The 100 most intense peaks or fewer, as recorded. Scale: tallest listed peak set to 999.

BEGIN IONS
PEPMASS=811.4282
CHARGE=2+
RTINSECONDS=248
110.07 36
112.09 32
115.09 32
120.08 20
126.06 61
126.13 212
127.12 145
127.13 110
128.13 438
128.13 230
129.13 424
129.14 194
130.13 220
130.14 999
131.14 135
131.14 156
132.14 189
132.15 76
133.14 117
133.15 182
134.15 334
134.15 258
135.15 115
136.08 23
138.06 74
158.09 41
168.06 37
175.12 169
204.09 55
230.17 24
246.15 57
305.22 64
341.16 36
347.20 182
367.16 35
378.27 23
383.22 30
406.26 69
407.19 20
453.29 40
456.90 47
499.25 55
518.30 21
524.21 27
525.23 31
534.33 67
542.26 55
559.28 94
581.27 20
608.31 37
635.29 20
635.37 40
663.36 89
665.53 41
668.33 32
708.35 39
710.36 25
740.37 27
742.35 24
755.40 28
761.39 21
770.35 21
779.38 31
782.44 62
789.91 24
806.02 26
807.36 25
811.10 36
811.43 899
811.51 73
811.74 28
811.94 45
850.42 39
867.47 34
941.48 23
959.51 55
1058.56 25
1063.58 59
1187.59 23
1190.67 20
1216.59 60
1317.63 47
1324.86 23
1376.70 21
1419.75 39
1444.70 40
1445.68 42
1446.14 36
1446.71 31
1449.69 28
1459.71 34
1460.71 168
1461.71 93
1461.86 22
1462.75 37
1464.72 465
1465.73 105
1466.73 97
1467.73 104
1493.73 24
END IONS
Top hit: [TMTpro]-TQEFGPVPDTAR
ID confidence: very high
Modifications: a TMTpro tag on the N-terminus
Monoisotopic mass: 1620.8432 Da
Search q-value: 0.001
Protein's organism: Homo sapiens
Measured neutral mass: 1620.842 Da
Termini: one end was not made by the enzyme
Identified fragments: 112.09: Imm-R-17, 120.08: Imm-F, 126.13: reporter ion, 127.12: reporter ion, 127.13: reporter ion, 128.13: reporter ion, 128.13: reporter ion, 129.13: reporter ion, 129.14: reporter ion, 130.13: reporter ion, 130.14: reporter ion, 131.14: reporter ion, 131.14: reporter ion, 132.14: reporter ion, 132.15: reporter ion, 133.14: reporter ion, 133.15: reporter ion, 134.15: reporter ion, 134.15: reporter ion, 135.15: reporter ion, 158.09: y1-17, 175.12: y1, 246.15: y2, 347.20: y3, 378.27: a1, 406.26: b1, 534.33: b2, 542.26: y5-17, 559.28: y5, 635.37: a3, 663.36: b3, 755.40: y7, 811.43: prec(2+), 850.42: b5-17, 941.48: y9-18, 959.51: y9, 1063.58: b7, 1216.59: y11, 1376.70: b10

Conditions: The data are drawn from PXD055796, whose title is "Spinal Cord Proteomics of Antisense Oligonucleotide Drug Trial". The sample originates from Homo sapiens. The sample: run type: fraction series; material: spinal cord tissue; extract: high-pH reversed-phase peptide fraction; fraction: 55. The proteins underwent trypsin digestion. For these measurements the instrument was Orbitrap Astral and fragmentation was done by HCD.